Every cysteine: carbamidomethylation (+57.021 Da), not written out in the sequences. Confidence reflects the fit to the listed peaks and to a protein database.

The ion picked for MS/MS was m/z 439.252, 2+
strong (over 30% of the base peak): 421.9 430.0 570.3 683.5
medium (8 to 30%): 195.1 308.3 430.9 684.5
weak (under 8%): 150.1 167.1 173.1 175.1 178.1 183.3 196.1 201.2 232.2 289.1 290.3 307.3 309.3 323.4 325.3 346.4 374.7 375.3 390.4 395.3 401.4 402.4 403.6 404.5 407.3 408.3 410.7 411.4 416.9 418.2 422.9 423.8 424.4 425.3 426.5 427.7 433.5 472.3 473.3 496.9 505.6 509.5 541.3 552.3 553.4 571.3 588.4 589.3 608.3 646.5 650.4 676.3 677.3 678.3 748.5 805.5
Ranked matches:
1) GHLQPLGR (98%)
Modified residues: none
Molecular formula: C38H64N14O10
Monoisotopic mass: 876.4930 Da
Intensity explained: 46%
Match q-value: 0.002
Neutral mass: 876.489 Da
Residues whose order the peaks leave open: G1-H2, Q4-L6
Fragment matches:
167.1,a2
175.1,y1
195.1,b2
232.2,y2
290.3,b3-H2O
308.3,b3
418.2,b4-H2O
430.0,prec-H2O++
553.4,y5-NH3
570.3,y5
571.3,y5 isotope
683.5,y6
684.5,y6 isotope

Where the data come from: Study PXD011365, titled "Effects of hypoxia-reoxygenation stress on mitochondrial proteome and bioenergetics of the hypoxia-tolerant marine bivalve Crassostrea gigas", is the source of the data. Biological source: Magallana gigas. Sample details: material: gill mitochondria; extract: phosphoprotein-enriched mitochondrial proteins. The proteins underwent trypsin digestion. MS2 resolution: low (0.5 m/z tolerance).